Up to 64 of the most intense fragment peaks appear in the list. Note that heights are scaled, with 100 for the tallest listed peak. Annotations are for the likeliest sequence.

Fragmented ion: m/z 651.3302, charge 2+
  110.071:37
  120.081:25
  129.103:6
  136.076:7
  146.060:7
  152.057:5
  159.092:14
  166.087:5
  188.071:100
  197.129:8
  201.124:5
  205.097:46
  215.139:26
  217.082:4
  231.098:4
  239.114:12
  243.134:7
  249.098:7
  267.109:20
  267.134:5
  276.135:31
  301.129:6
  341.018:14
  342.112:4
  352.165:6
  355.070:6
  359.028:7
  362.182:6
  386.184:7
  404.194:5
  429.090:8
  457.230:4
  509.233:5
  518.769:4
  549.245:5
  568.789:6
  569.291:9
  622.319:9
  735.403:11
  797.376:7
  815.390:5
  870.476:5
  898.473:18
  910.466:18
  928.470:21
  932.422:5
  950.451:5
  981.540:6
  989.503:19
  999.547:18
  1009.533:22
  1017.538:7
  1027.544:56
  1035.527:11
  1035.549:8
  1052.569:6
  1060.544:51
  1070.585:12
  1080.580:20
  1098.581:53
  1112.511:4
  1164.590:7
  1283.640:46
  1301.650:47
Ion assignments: prec = 1301.650 | imm. H = 110.071 | imm. F = 120.081 | b2 = 267.109 | b7 = 898.473 | a2 = 239.114 | b6 = 735.403 | b8 = 1035.527 | b5 = 622.319 | y8 = 1035.549 | imm. Y = 136.076 | y3-H2O = 386.184 | y9 = 1164.590 | b2-H2O = 249.098 | y8-H2O = 1017.538 | b3-H2O = 362.182 | b9^2 = 568.789 | y4-H2O = 549.245 | a7 = 870.476 | y3 = 404.194 | y2 = 267.134 | b4 = 509.233 | y1 = 166.087
Peptide: HELELIYHTF
ID confidence: very high
Not ruled out: none close
Mods: none
Formula: C62H88N14O17
Calculated monoisotopic mass: 1300.6452 Da
Error: +0.5 ppm
Explained intensity: 28%
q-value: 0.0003
Source protein: Rap guanine nucleotide exchange factor 4 (RAPGEF4, Q8WZA2)
Location: 792-801
Order taken from the database: L3-E4

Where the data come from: Sample origin: Homo sapiens. Conditions of this sample: material: primary tumor tissue (large intestine); clinical group: colorectal adenocarcinoma; extract: HLA class I peptides (W6/32 immunoprecipitation). The samples were not digested with a protease. Instrument | Orbitrap Ascend.